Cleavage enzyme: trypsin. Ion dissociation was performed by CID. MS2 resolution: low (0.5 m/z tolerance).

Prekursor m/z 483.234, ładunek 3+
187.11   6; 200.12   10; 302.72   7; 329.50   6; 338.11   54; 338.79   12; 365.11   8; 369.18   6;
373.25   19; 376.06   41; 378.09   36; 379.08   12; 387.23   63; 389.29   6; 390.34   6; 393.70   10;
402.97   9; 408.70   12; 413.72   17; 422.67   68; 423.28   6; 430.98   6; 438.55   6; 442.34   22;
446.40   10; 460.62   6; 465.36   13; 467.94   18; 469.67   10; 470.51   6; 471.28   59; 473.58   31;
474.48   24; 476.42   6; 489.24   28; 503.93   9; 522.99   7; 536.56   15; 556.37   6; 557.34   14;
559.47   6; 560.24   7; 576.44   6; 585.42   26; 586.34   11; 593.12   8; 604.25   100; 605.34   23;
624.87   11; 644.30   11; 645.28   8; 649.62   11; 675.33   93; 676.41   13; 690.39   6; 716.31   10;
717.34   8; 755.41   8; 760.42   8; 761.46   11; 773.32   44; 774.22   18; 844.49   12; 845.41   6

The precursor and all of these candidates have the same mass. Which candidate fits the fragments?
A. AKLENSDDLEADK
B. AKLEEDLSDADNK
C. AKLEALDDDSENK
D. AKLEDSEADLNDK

D: AKLEDSEADLNDK.

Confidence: secure
Explained peaks:
376.06  y3
489.24  y4
604.25  y5
302.72  y5++
675.33  y6
338.11  y6++
402.97  y7++
446.40  y8++
503.93  y9++
624.87  y11++
200.12  b2
442.34  b4
557.34  b5
644.30  b6
773.32  b7
387.23  b7++
844.49  b8
422.67  b8++
393.70  y7-H2O++
755.41  b7-H2O
413.72  b8-H2O++
471.28  b9-H2O++ or y4-H2O
605.34  y5 isotope
676.41  y6 isotope
774.22  b7 isotope
845.41  b8 isotope